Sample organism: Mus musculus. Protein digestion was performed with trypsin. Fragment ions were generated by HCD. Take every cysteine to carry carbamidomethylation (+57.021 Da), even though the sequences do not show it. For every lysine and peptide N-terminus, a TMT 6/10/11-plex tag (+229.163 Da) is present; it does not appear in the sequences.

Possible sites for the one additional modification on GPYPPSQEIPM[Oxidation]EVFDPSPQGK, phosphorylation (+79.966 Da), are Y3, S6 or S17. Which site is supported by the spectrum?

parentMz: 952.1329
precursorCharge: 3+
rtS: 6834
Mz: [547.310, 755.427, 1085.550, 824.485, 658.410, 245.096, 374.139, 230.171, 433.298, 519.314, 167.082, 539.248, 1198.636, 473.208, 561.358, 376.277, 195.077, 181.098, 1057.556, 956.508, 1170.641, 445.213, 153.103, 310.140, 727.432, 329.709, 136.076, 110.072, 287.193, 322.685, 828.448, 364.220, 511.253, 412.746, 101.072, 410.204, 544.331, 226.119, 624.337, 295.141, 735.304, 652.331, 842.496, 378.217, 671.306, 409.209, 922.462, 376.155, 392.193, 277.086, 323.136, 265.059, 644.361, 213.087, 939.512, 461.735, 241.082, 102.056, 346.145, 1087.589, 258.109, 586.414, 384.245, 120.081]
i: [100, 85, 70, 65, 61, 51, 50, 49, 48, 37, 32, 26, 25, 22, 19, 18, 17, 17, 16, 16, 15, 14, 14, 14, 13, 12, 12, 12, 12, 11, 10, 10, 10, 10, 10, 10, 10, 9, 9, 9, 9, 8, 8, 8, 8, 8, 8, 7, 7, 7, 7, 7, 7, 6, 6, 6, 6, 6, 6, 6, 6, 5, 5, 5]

It is S17, and not S6, that fits b7 at 956.508, b8 at 1085.550 and b9 at 1198.636. Ion evidence (b3 at 547.310, b8 at 1085.550 and b9 at 1198.636) fits S17, not Y3. S17 is the modified position, so the peptide reads GPYPPSQEIPM[Oxidation]EVFDPS[Phospho]PQGK.

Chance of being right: 99%
Ion assignments:
| m/z | ion |
|---|---|
| 101.072 | imm Q |
| 102.056 | imm E |
| 120.081 | imm F |
| 136.076 | imm Y |
| 213.087 | internal-DP |
| 226.119 | internal-PQ |
| 230.171 | whole tag |
| 245.096 | internal-PM[Oxidation] |
| 258.109 | internal-QE |
| 265.059 | internal-PS[Phospho] |
| 277.086 | internal-M[Oxidation]E |
| 287.193 | b1 |
| 329.709 | y4^2 |
| 364.220 | y5-H3PO4^2 |
| 374.139 | internal-PM[Oxidation]E |
| 376.155 | internal-M[Oxidation]EV |
| 376.277 | y1 |
| 384.245 | b2 |
| 410.204 | internal-PPSQ |
| 412.746 | y6-H3PO4^2 |
| 433.298 | y2 |
| 445.213 | internal-YPPS |
| 461.735 | y6^2 |
| 473.208 | internal-PM[Oxidation]EV |
| 519.314 | a3 |
| 539.248 | internal-PPSQE |
| 544.331 | y3-NH3 |
| 547.310 | b3 |
| 561.358 | y3 |
| 644.361 | b4 |
| 652.331 | internal-PPSQEI |
| 658.410 | y4 |
| 727.432 | y5-H3PO4 |
| 735.304 | internal-PM[Oxidation]EVFD |
| 824.485 | y6-H3PO4 |
| 828.448 | b6 |
| 922.462 | y6 |
| 939.512 | y7-H3PO4 |
| 956.508 | b7 |
| 1057.556 | a8 |
| 1085.550 | b8 |
| 1170.641 | a9 |
| 1198.636 | b9 |